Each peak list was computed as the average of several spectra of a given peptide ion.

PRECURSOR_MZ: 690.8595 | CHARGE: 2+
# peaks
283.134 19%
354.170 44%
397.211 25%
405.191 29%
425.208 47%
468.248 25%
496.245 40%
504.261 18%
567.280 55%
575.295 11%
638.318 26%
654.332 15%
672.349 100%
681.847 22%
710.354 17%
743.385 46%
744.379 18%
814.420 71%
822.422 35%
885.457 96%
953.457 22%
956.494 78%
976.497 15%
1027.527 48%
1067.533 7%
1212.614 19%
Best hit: PAGGAAAAAAPAVEEK (0.99)
Formula: C59H97N17O21; Monoisotopic mass: 1379.7045 Da; Explained intensity: 92%; Protein match: Large ribosomal subunit protein P1 (RPP1A, P52855); Species: Zea mays
Peak identities: {"672.349": "y6", "885.457": "y9", "956.494": "y10", "814.420": "y8", "567.280": "b8", "1027.527": "y11", "425.208": "b6", "743.385": "y7", "354.170": "b5", "496.245": "b7", "405.191": "y3", "638.318": "b9", "397.211": "a6", "468.248": "a7", "681.847": "prec-18^2", "283.134": "b4", "1212.614": "y14", "504.261": "y4", "744.379": "y7+i", "654.332": "y6-18", "976.497": "b13", "575.295": "y5"}

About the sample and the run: Source organism: Zea mays. Fragmentation method: CID.